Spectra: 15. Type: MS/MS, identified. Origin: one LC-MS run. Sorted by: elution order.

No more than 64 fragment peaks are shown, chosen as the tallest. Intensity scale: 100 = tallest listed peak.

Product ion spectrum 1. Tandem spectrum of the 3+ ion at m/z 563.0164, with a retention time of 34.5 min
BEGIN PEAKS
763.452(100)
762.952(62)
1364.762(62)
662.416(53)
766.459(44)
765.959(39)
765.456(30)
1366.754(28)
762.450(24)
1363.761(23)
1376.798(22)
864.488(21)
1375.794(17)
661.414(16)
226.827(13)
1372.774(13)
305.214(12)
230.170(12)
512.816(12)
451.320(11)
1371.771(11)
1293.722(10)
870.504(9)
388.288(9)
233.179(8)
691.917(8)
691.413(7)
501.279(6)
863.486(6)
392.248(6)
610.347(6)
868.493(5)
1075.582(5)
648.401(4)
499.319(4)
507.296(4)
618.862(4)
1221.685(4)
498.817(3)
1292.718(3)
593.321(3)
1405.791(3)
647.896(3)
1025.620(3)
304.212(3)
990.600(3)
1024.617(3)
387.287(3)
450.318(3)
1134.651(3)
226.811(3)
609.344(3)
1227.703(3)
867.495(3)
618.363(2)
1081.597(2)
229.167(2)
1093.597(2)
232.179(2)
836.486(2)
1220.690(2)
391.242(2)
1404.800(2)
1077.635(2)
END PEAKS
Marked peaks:
- 662.416: y3
- 305.214: cleaved tag
- 451.320: y1
- 392.248: b1
- 610.347: b7-NH3++
- 648.401: y7++
- 618.862: b7++
- 593.321: b4
- 1025.620: b5
Call: [TMTpro]-SGSGK[TMTpro]PNK[TMTpro]
Conf.: strong

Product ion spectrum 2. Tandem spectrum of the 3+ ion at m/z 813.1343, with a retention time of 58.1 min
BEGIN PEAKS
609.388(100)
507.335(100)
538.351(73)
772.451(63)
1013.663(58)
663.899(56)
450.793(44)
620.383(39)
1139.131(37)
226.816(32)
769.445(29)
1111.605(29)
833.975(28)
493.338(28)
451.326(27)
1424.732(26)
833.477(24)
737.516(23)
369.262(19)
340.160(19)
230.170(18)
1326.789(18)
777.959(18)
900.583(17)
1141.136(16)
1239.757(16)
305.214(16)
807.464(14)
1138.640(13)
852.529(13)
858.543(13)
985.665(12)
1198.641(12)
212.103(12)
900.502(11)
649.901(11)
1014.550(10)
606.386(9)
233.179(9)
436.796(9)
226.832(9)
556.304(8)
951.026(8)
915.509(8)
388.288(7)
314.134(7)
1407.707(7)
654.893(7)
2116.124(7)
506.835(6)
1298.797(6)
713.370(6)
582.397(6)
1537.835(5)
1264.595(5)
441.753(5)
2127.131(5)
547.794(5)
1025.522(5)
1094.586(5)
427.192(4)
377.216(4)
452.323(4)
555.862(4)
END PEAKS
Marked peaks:
- 609.388: y3
- 507.335: b3++
- 538.351: y2
- 772.451: y4
- 1013.663: b3
- 663.899: b6++
- 450.793: b2++
- 620.383: b5++
- 769.445: b8++
- 1111.605: y7
- 833.975: b9++ M+1
- 1424.732: y10
- 833.477: b9++
- 737.516: b1
- 369.262: b1++
- 340.160: internal PNQ
- 1326.789: b6
- 900.583: b2
- 1239.757: b5
- 305.214: cleaved tag
- 807.464: p-NH3+++
- 985.665: a3
- 1198.641: y8
- 212.103: internal PN
- 900.502: y5
- 1014.550: y6
- 556.304: y7++
- 314.134: internal PES
- 1407.707: y10-NH3
- 654.893: b6-H2O++
- 1298.797: a6
- 441.753: y5-H2O++
- 547.794: y7-NH3++
- 1094.586: y7-NH3
- 427.192: internal SPNQ
- 555.862: b4++
Call: [TMTpro]-K[TMTpro]YLPESPNQYASK[TMTpro]
Conf.: very strong

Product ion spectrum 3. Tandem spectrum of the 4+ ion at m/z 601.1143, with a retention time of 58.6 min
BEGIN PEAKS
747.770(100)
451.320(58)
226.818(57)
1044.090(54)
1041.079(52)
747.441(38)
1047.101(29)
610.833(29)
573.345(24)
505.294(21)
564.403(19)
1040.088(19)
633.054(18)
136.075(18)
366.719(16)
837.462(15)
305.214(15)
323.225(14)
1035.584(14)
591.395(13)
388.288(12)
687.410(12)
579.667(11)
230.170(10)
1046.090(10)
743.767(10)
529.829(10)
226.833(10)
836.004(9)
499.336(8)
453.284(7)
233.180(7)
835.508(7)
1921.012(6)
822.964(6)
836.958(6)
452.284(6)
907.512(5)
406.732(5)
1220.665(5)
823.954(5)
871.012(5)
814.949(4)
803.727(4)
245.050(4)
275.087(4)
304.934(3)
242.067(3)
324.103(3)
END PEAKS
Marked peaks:
- 451.320: y1
- 610.833: b8++
- 505.294: b2
- 633.054: y11+++
- 136.075: immonium Y
- 366.719: b4++
- 305.214: cleaved tag
- 591.395: y5++
- 836.004: y9++ M+1
- 499.336: y3++
- 835.508: y9++
- 406.732: b5-NH3++
- 1220.665: b8
Call: [TMTpro]-AEARPIYDIANK[TMTpro]K[TMTpro]
Conf.: strong

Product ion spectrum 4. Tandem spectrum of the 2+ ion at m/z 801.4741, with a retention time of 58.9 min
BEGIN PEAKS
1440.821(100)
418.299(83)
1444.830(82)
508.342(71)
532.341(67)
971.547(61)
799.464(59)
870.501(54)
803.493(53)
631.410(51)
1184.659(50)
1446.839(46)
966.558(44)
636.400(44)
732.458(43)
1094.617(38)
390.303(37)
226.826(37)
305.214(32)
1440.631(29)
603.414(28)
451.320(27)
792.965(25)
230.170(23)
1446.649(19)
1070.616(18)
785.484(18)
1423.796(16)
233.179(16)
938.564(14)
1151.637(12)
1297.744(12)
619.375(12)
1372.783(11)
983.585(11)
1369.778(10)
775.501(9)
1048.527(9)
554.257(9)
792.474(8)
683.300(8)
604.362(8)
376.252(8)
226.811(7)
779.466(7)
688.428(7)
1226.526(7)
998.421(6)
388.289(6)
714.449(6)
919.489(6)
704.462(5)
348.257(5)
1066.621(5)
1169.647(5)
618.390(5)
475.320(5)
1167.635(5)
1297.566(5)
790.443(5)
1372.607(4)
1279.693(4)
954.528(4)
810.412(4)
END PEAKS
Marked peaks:
- 418.299: b1
- 508.342: y2
- 532.341: b2
- 971.547: y6
- 799.464: y4
- 870.501: y5
- 803.493: b5
- 631.410: b3
- 1184.659: y8
- 966.558: b6
- 636.400: y3
- 732.458: b4
- 1094.617: b7
- 390.303: a1
- 305.214: cleaved tag
- 603.414: a3
- 451.320: y1
- 792.965: p-NH3++
- 1070.616: y7
- 785.484: b5-H2O
- 938.564: a6
- 1151.637: b8
- 619.375: y3-NH3
- 775.501: a5
- 792.474: p-H2O++
- 714.449: b4-H2O
- 704.462: a4
- 1066.621: a7
- 618.390: y3-H2O
- 1167.635: y8-NH3
- 954.528: y6-NH3
Call: [TMTpro]-INVTAYQGK[TMTpro]
Conf.: strong
Further peaks fit a co-eluting peptide: [TMTpro]-AVEWEEYSER, charge 2, m/z 801.39; its peaks: b2 475.320, y4 554.257, b3 604.362, y5 683.300, b4 790.443, b5 919.489, y7 998.421, b6 1048.527, y9 1226.526

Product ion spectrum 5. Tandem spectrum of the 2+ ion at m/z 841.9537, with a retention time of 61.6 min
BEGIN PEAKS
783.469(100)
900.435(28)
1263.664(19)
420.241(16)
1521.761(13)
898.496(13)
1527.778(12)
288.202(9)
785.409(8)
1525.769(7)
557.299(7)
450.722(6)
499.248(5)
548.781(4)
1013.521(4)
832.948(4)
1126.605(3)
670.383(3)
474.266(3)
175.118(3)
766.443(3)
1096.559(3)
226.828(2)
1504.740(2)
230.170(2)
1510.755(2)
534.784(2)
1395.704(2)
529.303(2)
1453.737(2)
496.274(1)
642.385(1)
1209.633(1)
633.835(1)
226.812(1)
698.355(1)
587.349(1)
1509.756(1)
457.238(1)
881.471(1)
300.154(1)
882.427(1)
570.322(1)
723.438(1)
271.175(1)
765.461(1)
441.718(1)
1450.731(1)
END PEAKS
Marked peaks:
- 783.469: y7
- 900.435: b5
- 1263.664: y11
- 420.241: b1
- 898.496: y8
- 288.202: y2
- 785.409: b4
- 557.299: b2
- 499.248: b6++
- 548.781: b7++
- 1013.521: y9
- 832.948: p-H2O++
- 1126.605: y10
- 670.383: b3
- 474.266: y4
- 175.118: y1
- 766.443: y7-NH3
- 1096.559: b7
- 1395.704: b10
- 529.303: a2
- 496.274: internal PVIGE
- 642.385: a3
- 1209.633: b8
- 633.835: b9++
- 698.355: b10++
- 587.349: y5
- 457.238: y4-NH3
- 881.471: y8-NH3
- 300.154: internal IGE
- 882.427: b5-H2O
- 570.322: y5-NH3
- 271.175: y2-NH3
- 765.461: y7-H2O
Call: [TMTpro]-DHLDDPVIGELR
Conf.: very strong

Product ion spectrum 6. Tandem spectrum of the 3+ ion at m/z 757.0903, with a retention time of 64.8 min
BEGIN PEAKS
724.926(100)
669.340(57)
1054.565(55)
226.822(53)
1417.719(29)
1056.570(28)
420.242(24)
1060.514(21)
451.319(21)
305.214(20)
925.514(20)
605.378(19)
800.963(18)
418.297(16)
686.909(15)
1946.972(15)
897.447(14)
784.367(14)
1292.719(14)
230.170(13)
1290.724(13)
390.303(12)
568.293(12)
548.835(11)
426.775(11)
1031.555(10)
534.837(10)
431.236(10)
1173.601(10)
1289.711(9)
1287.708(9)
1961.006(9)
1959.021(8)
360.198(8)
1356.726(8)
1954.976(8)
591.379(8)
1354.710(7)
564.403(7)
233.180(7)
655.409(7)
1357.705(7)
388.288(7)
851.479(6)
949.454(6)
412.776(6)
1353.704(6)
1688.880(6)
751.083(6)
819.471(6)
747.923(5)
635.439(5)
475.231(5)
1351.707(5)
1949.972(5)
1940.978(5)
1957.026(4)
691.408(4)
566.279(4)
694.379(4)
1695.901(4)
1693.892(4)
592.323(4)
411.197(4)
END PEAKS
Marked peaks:
- 669.340: y7
- 1417.719: y13
- 420.242: b1
- 1060.514: y10
- 305.214: cleaved tag
- 925.514: y14++
- 605.378: b5++
- 800.963: b8++
- 686.909: b6++
- 897.447: y9
- 784.367: y8
- 568.293: y6
- 548.835: b4++
- 426.775: b2++
- 431.236: y5
- 1173.601: y11
- 360.198: y4
- 851.479: b9++
- 751.083: p-H2O+++
Call: [TMTpro]-DK[TMTpro]PFLYLDTHAGAGR
Conf.: very strong

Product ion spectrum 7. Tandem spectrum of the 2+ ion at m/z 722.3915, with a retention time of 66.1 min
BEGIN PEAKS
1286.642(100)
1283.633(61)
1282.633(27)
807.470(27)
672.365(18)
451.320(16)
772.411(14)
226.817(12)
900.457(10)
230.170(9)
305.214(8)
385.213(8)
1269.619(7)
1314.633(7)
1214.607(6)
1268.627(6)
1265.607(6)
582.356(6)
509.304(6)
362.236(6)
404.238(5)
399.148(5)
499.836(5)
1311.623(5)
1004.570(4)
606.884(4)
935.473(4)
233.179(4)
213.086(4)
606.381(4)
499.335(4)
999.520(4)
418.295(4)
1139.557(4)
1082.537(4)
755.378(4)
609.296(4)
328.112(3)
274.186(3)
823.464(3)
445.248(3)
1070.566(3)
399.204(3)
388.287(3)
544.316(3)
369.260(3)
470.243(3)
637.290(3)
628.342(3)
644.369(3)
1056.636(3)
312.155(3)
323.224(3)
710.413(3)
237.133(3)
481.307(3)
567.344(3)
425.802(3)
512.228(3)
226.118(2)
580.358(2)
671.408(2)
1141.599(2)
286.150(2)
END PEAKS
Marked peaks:
- 672.365: b3
- 772.411: y7
- 900.457: b5
- 305.214: cleaved tag
- 509.304: b2
- 362.236: b1
- 935.473: y8
- 999.520: b6
- 1082.537: y9
- 755.378: y7-NH3
- 445.248: y4
- 1070.566: b7
- 544.316: y5
- 644.369: a3
- 481.307: a2
- 1141.599: b8
- 286.150: y2-NH3
Call: [TMTpro]-GFYPMVAAQR
Conf.: very strong

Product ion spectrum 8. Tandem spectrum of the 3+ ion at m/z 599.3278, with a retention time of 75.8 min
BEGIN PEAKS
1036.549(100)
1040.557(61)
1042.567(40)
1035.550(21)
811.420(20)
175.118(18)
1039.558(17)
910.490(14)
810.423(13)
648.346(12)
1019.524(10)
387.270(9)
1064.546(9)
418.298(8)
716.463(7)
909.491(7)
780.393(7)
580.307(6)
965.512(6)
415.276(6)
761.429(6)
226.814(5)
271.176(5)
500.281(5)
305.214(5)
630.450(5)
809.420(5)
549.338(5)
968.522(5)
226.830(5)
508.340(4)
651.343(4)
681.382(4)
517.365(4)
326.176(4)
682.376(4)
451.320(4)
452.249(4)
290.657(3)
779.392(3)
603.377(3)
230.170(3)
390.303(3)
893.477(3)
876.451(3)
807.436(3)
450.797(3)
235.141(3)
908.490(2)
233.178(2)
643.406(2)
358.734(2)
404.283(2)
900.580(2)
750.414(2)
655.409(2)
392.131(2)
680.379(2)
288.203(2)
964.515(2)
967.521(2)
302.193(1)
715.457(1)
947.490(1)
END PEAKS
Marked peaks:
- 1035.550: b7
- 175.118: y1
- 648.346: y5
- 580.307: b2
- 761.429: y6
- 305.214: cleaved tag
- 651.343: b3
- 452.249: b1
- 876.451: y7
- 807.436: b5
- 750.414: b4
Call: [TMTpro]-M[Oxidation]QAVGLDLPFQTR
Conf.: strong
Further peaks fit a co-eluting peptide: [TMTpro]-IMMEVIR, charge 2, m/z 598.35; its peaks: y2 288.203, y3 387.270, b2 549.338, b3 680.379, b4 809.420, b5 908.490

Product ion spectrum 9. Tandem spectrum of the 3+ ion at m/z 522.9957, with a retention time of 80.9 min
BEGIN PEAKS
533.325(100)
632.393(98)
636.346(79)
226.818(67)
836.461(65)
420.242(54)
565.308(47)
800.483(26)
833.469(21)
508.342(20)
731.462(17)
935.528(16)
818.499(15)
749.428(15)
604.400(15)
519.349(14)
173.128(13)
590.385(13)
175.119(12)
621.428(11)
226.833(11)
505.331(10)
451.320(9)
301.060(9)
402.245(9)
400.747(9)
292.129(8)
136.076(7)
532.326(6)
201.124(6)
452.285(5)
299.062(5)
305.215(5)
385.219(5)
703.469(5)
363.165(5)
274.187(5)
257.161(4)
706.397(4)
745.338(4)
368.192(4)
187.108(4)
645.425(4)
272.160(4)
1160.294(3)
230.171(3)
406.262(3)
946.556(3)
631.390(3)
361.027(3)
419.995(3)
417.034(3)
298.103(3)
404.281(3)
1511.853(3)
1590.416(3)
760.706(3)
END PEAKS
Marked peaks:
- 833.469: b5
- 508.342: y2
- 604.400: y3-NH3
- 519.349: b2
- 590.385: b3
- 621.428: y3
- 451.320: y1
- 305.215: cleaved tag
- 406.262: b1
- 946.556: b6
Call: [TMTpro]-TLAQDILGK[TMTpro]
Conf.: strong
Further peaks fit a co-eluting peptide: [TMTpro]-DLVVSLAYQVR, charge 3, m/z 522.98; its peaks: y1 175.119, y2 274.187, y3 402.245, b2 533.325, y4 565.308, b3 632.393, y5 636.346, b4 731.462, y6 749.428, b5 818.499, y7 836.461, y8 935.528

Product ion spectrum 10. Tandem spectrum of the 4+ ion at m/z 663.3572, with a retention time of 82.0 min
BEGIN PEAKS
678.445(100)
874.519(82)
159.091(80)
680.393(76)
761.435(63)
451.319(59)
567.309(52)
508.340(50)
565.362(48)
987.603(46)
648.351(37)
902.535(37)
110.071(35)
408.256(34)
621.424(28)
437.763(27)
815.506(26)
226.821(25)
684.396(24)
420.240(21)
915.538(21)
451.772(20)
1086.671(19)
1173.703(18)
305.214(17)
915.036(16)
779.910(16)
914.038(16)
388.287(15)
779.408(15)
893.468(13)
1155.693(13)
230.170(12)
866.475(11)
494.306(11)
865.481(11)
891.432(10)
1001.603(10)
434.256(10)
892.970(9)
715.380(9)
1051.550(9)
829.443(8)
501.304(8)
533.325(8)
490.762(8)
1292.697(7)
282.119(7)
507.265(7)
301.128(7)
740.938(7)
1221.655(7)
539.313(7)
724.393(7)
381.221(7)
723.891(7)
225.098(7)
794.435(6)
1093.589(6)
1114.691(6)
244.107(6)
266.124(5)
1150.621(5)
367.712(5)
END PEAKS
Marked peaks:
- 159.091: immonium W
- 680.393: b3
- 451.319: y1
- 567.309: b2
- 565.362: y2
- 110.071: immonium H
- 420.240: b1
- 305.214: cleaved tag
- 779.910: b12++ M+1
- 779.408: b12++
- 893.468: b14++
- 866.475: b4
- 865.481: y5
- 892.970: y15++
- 715.380: b11++
- 1051.550: b7
- 1292.697: b10
- 301.128: internal WGG
- 1221.655: b9
- 539.313: a2
- 1093.589: y7
- 1150.621: b8
- 367.712: y3-NH3++
Call: [TMTpro]-DFLWGGAVAAHQVEGGWNK[TMTpro]
Conf.: very strong
Further peaks fit a co-eluting peptide: [TMTpro]-EVDLLLVSHGLGK[TMTpro], charge 3, m/z 663.41; its peaks: y2 508.340, b2 533.325, y3 621.424, b3 648.351, y4 678.445, b4 761.435, y5 815.506, b5 874.519, y6 902.535, b6 987.603, y7 1001.603, b7 1086.671, y8 1114.691, b8 1173.703

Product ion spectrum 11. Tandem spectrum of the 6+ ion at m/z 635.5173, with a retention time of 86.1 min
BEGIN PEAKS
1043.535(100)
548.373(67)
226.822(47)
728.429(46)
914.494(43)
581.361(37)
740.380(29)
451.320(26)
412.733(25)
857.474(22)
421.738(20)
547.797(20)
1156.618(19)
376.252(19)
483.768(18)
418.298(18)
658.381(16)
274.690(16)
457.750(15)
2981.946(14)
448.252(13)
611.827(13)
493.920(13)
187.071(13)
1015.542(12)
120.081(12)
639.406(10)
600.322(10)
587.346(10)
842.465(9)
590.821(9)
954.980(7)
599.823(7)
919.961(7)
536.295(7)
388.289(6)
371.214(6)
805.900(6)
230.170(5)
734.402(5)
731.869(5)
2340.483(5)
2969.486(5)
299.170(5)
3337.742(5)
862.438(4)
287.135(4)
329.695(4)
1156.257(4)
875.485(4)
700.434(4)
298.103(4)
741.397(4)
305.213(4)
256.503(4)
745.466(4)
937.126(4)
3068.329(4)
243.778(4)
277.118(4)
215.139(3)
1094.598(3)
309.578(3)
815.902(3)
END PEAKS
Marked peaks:
- 548.373: y2
- 740.380: b11++
- 451.320: y1
- 412.733: b5++
- 547.797: b8++
- 483.768: b7++
- 274.690: y2++
- 448.252: b6++
- 611.827: b9++
- 954.980: b15++
- 805.900: b12++
- 731.869: b11-NH3++
- 299.170: internal LNA
- 862.438: b13++
- 287.135: internal AQS
- 305.213: cleaved tag
- 1094.598: b8
Call: [TMTpro]-HIGPDAAQQQEMLNAVGAQSLNALTGQIVPK[TMTpro]
Conf.: strong

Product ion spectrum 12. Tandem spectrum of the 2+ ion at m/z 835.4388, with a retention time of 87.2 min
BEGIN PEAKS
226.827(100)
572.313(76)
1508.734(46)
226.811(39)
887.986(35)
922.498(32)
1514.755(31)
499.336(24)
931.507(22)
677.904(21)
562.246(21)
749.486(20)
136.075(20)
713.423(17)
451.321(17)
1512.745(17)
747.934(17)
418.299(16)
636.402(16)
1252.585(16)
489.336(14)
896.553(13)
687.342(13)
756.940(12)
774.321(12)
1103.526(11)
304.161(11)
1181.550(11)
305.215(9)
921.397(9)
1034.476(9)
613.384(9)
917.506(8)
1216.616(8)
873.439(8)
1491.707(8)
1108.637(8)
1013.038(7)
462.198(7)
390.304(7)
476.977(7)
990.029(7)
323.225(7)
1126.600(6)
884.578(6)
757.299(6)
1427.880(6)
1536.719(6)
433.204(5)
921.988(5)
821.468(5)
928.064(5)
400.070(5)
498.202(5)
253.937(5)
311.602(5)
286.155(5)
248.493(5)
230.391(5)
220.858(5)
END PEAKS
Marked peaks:
- 562.246: y4
- 749.486: b4
- 418.299: b1
- 636.402: b3
- 1252.585: y10
- 489.336: b2
- 896.553: b5
- 774.321: y6
- 304.161: y2
- 1181.550: y9
- 305.215: cleaved tag
- 921.397: y7
- 1034.476: y8
- 1108.637: b7
- 390.304: a1
- 757.299: y6-NH3
- 433.204: y3
- 286.155: y2-H2O
Call: [TMTpro]-LAFLFPDEEER
Conf.: very strong

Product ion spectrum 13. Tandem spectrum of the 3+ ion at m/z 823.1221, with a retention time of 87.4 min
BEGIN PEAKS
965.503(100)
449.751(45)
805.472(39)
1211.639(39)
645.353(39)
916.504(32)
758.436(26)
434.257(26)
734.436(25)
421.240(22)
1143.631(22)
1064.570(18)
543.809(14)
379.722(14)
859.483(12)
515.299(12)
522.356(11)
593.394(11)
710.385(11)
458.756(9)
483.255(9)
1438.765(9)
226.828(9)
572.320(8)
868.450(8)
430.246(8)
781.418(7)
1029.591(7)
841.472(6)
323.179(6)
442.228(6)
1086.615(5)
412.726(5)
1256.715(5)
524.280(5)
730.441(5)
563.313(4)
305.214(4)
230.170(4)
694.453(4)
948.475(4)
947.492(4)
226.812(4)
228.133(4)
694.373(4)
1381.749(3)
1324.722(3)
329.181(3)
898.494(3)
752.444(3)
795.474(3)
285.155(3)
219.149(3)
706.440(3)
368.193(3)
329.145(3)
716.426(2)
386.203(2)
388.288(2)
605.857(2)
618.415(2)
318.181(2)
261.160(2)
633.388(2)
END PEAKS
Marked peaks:
- 965.503: y9
- 1211.639: y11
- 645.353: b3
- 916.504: b6
- 758.436: b4
- 434.257: b1
- 1143.631: b9
- 1064.570: y10
- 859.483: b5
- 483.255: y9++
- 1438.765: y14
- 868.450: y8
- 781.418: y7
- 1029.591: b7
- 841.472: b5-H2O
- 442.228: internal PSSGI
- 1086.615: b8
- 1256.715: b10
- 524.280: y4
- 730.441: a4
- 305.214: cleaved tag
- 948.475: y9-NH3
- 947.492: y9-H2O
- 228.133: internal NI
- 1381.749: y13
- 1324.722: y12
- 329.181: internal NIT
- 898.494: b6-H2O
- 285.155: internal GLGG
- 329.145: internal PSSG
- 386.203: internal NITG
- 318.181: internal GIF
- 261.160: internal IF
Call: [TMTpro]-EPNITGLGGIFVPSSGIVSYR
Conf.: very strong

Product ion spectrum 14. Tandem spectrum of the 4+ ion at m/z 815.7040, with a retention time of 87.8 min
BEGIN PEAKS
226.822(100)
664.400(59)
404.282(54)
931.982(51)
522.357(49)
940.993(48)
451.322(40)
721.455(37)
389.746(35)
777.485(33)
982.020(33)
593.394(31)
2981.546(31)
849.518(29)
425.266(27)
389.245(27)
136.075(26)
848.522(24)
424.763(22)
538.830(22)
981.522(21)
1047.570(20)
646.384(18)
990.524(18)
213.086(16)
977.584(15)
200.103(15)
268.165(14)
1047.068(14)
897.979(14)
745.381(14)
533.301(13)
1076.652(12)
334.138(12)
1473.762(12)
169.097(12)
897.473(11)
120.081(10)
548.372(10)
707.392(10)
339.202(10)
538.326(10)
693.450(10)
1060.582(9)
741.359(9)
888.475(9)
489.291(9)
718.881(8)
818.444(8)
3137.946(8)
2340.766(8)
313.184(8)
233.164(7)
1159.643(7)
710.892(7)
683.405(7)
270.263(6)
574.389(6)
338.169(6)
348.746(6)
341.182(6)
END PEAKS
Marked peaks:
- 931.982: b16-H2O++
- 522.357: y2
- 940.993: b16++
- 451.322: y1
- 721.455: y4
- 982.020: b17-NH3++
- 593.394: y3
- 981.522: b17-H2O++
- 1047.570: b18++ M+1
- 646.384: b3
- 990.524: b17++
- 1047.068: b18++
- 897.979: b15++ M+1
- 533.301: b2
- 334.138: internal FDA
- 897.473: b15++
- 120.081: immonium F
- 888.475: b15-H2O++
- 818.444: b13++
- 313.184: internal IAQ
Call: [TMTpro]-NNIPVIAQHTGADSASVIFDAIQAAK[TMTpro]
Conf.: strong

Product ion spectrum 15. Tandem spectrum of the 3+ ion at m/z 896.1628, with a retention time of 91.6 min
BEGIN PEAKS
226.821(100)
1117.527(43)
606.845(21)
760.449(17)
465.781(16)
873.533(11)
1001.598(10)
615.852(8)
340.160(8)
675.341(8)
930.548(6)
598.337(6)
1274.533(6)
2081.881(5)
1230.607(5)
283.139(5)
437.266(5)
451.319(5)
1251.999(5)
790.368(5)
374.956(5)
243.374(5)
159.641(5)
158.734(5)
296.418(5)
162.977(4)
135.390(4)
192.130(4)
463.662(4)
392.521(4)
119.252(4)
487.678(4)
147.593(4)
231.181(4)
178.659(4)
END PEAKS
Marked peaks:
- 1117.527: y10
- 760.449: b4
- 873.533: b5
- 1001.598: b7
- 675.341: y6
- 930.548: b6
- 1230.607: y11
- 790.368: y7
Call: [TMTpro]-QVLDIGAQTLLIPMVDTAEQAR
Conf.: strong

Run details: The protease used was trypsin. Instrument = Orbitrap Fusion Lumos.